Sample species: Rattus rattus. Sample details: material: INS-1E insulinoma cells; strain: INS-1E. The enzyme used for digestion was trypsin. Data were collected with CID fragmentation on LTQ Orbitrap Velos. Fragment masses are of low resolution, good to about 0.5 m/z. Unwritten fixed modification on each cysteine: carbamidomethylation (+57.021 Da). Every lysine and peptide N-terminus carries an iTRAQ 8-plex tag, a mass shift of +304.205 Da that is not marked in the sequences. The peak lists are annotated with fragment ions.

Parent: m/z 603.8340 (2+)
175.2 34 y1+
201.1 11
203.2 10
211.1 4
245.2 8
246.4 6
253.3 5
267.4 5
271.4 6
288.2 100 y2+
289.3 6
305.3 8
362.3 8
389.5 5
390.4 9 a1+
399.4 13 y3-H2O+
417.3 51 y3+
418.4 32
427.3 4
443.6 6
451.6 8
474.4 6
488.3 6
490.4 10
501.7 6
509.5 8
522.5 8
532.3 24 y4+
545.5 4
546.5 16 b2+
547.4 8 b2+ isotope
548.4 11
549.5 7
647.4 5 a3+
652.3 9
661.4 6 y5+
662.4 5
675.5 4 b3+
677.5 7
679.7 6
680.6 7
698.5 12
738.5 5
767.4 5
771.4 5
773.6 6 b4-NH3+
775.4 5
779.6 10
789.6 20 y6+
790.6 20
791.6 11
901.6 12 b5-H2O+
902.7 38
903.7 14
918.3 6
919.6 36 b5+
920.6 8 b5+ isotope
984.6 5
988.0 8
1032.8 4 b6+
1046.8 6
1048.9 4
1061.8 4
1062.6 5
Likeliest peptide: LQEDELR
Certainty: leaning, 65%
Alternatives: LQEDEIR - doubtful, 35%
Observed mass: 1205.653 Da